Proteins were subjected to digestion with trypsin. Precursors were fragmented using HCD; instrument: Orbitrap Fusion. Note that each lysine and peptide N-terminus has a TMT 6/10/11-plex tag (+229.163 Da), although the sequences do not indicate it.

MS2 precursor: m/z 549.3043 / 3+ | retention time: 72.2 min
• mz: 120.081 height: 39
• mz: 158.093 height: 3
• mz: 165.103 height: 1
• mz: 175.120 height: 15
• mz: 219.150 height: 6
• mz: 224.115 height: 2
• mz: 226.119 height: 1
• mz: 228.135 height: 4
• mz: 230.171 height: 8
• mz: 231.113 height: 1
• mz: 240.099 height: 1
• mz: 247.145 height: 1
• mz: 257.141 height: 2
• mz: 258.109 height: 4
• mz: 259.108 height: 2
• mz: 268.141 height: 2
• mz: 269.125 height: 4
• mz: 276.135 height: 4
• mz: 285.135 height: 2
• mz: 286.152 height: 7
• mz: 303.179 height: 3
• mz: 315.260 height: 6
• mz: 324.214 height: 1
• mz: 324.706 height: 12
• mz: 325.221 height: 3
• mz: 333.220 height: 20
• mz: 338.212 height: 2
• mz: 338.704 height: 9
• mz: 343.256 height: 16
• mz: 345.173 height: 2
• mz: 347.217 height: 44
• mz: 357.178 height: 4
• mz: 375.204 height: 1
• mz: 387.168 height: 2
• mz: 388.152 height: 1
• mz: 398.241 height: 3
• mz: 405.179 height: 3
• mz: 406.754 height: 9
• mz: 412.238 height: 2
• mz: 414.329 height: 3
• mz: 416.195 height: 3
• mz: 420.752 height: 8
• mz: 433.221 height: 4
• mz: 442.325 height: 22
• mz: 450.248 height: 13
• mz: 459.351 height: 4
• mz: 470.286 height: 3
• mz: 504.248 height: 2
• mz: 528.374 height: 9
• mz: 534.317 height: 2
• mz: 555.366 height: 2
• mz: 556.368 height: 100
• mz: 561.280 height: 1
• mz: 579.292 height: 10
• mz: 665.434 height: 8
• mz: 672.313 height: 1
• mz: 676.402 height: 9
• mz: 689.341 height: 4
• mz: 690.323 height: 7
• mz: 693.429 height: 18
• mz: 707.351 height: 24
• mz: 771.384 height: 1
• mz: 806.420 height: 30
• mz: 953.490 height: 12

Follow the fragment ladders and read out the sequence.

The precursor has m/z 549.3043 and charge 3+, which gives a neutral mass of 1644.891 Da.

y series, C-terminal end first, starting from the mass of water plus a proton (19.018):
y1 175.120: +156.102 = R
y2 303.179: +128.059 = Q
y3 450.248: +147.069 = F
y4 579.292: +129.044 = E
y5 707.351: +128.059 = Q
y6 806.420: +99.069 = V
y7 953.490: +147.070 = F
Spacing between the final y ion and MH+: 692.41 = a gap of unknown composition

Reading the b ions from the N-terminus, with a proton (1.007) as the start:
b1 343.256: +342.249 = L/I with the terminal +229.16
b2 442.325: +99.069 = V
b3 556.368: +114.043 = N
b4 693.429: +137.061 = H

This spectrum was matched to LVNHFVQEFQR, which has a computed mass of 1644.894 Da. Telling L from I takes more than these masses.

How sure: secure, 99%
Peak annotations: 120.081 -> imm(F), 158.093 -> y1-NH3, 175.120 -> y1, 219.150 -> int. FV-CO, 228.135 -> int. VQ, 230.171 -> cleaved tag, 240.099 -> int. QE-H2O, 247.145 -> int. FV, 257.141 -> int. HF-CO, 258.109 -> int. QE, 276.135 -> int. FQ, 285.135 -> int. HF, 286.152 -> y2-NH3, 303.179 -> y2, 315.260 -> a1, 338.212 -> b4-H2O²⁺, 338.704 -> b4-NH3²⁺, 343.256 -> b1, 345.173 -> y5-H2O²⁺, 347.217 -> b4²⁺, 357.178 -> int. VQE, 375.204 -> int. FVQ, 387.168 -> int. QEF-H2O, 405.179 -> int. QEF, 412.238 -> b5-NH3²⁺, 414.329 -> a2, 420.752 -> b5²⁺, 433.221 -> y3-NH3, 442.325 -> b2, 450.248 -> y3, 470.286 -> b6²⁺, 504.248 -> int. FVQE, 528.374 -> a3, 534.317 -> b7²⁺, 556.368 -> b3, 561.280 -> y4-H2O, 579.292 -> y4, 665.434 -> a4, 676.402 -> b4-NH3, 689.341 -> y5-H2O, 690.323 -> y5-NH3, 693.429 -> b4, 707.351 -> y5, 806.420 -> y6, 953.490 -> y7